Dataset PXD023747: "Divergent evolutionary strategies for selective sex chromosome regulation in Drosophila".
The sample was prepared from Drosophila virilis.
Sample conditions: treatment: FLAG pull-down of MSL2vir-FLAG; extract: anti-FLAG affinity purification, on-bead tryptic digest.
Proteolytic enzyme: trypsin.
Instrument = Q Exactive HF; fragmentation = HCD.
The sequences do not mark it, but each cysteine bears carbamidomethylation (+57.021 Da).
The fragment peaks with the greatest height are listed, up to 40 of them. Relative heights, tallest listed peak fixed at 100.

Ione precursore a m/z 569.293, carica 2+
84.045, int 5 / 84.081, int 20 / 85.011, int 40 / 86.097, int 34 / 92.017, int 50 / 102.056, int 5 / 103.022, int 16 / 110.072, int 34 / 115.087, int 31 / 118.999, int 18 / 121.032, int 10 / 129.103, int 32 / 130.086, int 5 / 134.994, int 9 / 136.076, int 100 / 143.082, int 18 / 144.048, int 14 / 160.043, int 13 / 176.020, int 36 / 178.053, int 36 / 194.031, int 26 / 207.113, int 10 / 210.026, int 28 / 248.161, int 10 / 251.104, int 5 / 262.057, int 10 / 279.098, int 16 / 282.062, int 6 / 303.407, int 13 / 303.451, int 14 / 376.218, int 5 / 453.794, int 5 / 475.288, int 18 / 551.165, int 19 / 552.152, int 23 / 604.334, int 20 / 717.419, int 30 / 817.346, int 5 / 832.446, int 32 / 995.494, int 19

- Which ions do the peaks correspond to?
  248.161: y2
376.218: y3
475.288: y4
604.334: y5
717.419: y6
832.446: y7
995.494: y8
143.082: b2
129.103: y1-H2O
130.086: y1-NH3
115.087: a2
84.045: immonium E-H2O
84.081: immonium K-NH3
86.097: immonium L/I
102.056: immonium E
136.076: immonium Y

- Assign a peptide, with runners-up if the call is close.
  1. AAYDLEVQTK [confident, 99%]

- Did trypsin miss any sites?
  Missed sites: 0.

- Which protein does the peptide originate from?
  Uncharacterized protein, isoform A (Dvir\GJ21208, B4LM10), residues 228 to 237.

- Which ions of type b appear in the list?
  b2.